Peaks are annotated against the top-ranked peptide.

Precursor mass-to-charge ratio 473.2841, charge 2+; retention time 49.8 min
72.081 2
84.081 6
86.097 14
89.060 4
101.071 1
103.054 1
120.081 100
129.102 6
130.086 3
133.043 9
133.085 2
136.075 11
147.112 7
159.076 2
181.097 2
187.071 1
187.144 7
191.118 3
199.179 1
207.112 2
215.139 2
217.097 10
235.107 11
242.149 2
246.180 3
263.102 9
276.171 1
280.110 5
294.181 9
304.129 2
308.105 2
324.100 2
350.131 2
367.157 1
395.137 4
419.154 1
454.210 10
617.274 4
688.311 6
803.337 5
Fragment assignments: 72.081 = imm V; 84.081 = imm K-NH3; 86.097 = imm L/I; 129.102 = y1-H2O; 130.086 = y1-NH3; 147.112 = y1; 187.144 = a2; 215.139 = b2; 246.180 = y2
Rank 1: TLEKLDVK
P(correct): 90%
Mods: none
Formula: C42H76N10O14
Calculated mass: 944.5542 Da
Precursor error: -0.6 ppm
Bond coverage: 3 of 7
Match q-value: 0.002
Residues whose order the peaks leave open: T1-L2, E3-D6

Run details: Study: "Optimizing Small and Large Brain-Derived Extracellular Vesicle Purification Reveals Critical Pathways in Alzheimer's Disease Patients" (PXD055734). Sampled organism(s): Homo sapiens. The digesting enzyme was trypsin. Run on Q Exactive, fragmented with HCD.